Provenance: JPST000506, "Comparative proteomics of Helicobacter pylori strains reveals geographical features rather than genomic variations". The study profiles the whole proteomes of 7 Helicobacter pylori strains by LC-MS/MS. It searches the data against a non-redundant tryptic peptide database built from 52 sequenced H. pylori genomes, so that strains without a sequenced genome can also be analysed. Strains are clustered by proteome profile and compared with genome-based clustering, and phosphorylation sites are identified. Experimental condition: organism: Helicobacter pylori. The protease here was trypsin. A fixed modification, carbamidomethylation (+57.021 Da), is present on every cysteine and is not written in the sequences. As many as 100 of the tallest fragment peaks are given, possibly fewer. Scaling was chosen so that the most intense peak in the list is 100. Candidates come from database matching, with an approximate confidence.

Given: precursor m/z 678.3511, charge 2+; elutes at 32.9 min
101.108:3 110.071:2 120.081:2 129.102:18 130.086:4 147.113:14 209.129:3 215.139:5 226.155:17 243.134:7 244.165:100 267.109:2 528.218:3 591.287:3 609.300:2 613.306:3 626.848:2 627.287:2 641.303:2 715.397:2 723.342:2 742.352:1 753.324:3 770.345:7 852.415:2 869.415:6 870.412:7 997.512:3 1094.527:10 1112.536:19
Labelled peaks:
- 147.113: y1
- 244.165: y2
- 715.397: y6
- 243.134: b2
- 641.303: b5
- 770.345: b6
- 869.415: b7
- 997.512: b8
- 1112.536: b9
- 129.102: y1-18
- 130.086: y1-17
- 226.155: y2-18
- 753.324: b6-17
- 1094.527: b9-18
- 215.139: a2
- 613.306: a5
- 742.352: a6
- 267.109: HE internal
- 528.218: EFNH internal
- 101.108: imm K
- 110.071: imm H
- 120.081: imm F
Call: IEFNHEVKDPK (0.99)
Chemical formula: C61H94N16O19 | Error: -0.3 ppm | Explained intensity: 91% | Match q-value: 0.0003